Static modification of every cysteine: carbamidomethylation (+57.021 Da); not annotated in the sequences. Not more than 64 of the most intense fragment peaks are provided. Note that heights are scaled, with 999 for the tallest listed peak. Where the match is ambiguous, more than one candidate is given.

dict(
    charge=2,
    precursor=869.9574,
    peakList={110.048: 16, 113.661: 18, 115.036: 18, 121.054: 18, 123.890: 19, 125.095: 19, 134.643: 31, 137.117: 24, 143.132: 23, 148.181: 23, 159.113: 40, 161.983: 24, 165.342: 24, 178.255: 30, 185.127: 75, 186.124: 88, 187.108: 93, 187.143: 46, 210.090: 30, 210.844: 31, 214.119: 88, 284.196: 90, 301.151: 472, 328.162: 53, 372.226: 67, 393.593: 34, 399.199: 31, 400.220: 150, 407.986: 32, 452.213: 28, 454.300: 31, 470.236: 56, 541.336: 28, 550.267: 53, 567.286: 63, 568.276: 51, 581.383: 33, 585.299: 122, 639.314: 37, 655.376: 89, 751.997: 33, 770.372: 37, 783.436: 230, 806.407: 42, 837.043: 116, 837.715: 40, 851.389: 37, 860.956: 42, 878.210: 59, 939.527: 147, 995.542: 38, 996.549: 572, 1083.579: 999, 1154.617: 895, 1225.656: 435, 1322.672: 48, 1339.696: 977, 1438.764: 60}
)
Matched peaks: 185.127: y1; 284.196: y2; 454.300: y4; 541.336: y5; 655.376: y6; 783.436: y7; 939.527: y9; 996.549: y10; 1083.579: y11; 1154.617: y12; 1225.656: y13; 1339.696: y14; 1438.764: y15; 187.108: b2; 301.151: b3; 400.220: b4; 585.299: b6; 1322.672: y14-NH3; 567.286: b6-H2O; 568.276: b6-NH3; 639.314: b7-NH3; 159.113: a2; 372.226: a4; 860.956: p-H2O^2+; 186.124: internal VN-CO; 214.119: internal VN; 328.162: internal NVN; 399.199: internal NVNA
ID: SVNVNAASGGVQNSGIVR(+10.01) (confidence 99%)
Mods: a heavy SILAC label on R18
Molecular formula: C64[13C]6H121N21[15N]4O26
Monoisotopic mass: 1737.8997 Da
Precursor error: +0.3 ppm
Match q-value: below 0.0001
Observed mass: 1737.900 Da

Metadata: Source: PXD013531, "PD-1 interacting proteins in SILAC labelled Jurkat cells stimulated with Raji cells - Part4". The sample analysed here came from Homo sapiens. Jurkat-PD-1-OST cells mixed with SILAC heavy (Lys8/Arg10) Raji cells plus SEE, lysed in n-dodecyl-β-maltoside, Strep-Tactin affinity purification, trypsin digestion; Orbitrap Fusion Lumos HCD data-dependent acquisition. Sample details: strain: Jurkat T cells with heavy-labelled Raji B cells; material: PD-1-OST affinity-purified complexes from cell lysate; extract: Strep-Tactin affinity purification. Protein digestion was performed with trypsin. Source instrument: Orbitrap Fusion Lumos. These are deconvoluted peaks, so an ion of higher charge, the precursor included, can appear at its 1+ m/z.